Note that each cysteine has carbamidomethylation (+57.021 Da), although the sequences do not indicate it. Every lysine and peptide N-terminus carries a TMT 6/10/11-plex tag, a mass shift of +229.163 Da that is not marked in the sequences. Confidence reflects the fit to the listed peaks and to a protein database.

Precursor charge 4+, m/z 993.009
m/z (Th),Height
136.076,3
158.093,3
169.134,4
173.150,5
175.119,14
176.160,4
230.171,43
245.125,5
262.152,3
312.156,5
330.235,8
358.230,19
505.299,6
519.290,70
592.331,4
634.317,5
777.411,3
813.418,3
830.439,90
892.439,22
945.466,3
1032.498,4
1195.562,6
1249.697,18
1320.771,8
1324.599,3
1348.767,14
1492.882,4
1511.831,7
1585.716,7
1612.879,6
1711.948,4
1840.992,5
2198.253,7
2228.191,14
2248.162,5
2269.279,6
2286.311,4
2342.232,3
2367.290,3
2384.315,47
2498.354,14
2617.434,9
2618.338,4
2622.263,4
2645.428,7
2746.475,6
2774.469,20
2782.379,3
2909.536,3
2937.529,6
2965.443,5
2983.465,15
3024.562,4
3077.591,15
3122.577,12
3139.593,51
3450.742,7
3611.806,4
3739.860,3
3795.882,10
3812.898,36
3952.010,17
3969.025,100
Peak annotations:
mz,ion
136.076,immonium Y
158.093,y1-NH3
175.119,y1
230.171,cleaved tag
245.125,y2-NH3
262.152,y2
312.156,int DPV
330.235,a1
358.230,b1
505.299,b2
519.290,y5
592.331,b3
634.317,y6
777.411,b5
813.418,y8-NH3
830.439,y8
892.439,b6
945.466,y9
1032.498,y10
1195.562,y11
1249.697,b7
1320.771,a8
1324.599,y12
1348.767,b8
1511.831,b9
1585.716,y14
1612.879,b10
1711.948,b11
1840.992,b12
2198.253,b13
2269.279,b14
2367.290,b15-NH3
2384.315,b15
2498.354,b16
2617.434,a17
2645.428,b17
2746.475,a18
2774.469,b18
2909.536,a19
2937.529,b19
3024.562,b20
3077.591,y23
3122.577,b21-NH3
3139.593,b21
3450.742,b24
3611.806,y28
3969.025,precursor
Candidate: QFSANDKVYTVEKADNFEYSDPVDGSISR (99%)
Cleavages seen: 24 of 28 | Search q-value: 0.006 | Protein match: Phosphoglucomutase-1 (PGM1, P36871) | Location: 458-486 | Organism: Homo sapiens | Measured neutral mass: 3968.007 Da

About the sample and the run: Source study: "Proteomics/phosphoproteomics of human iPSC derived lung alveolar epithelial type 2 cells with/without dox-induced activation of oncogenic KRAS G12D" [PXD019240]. Sample source (organism): Homo sapiens. Sample details: strain: iPSC line with NKX2-1 GFP and SFTPC tdTomato reporters; material: iPSC-derived alveolar epithelial type 2 cells; genotype: doxycycline-inducible KRAS G12D in AAVS1; extract: whole proteome; tmt mix: doxycycline vs vehicle. enzyme=trypsin. Measured on Q Exactive HF-X. Note that fragments of known charge are reported as if singly charged.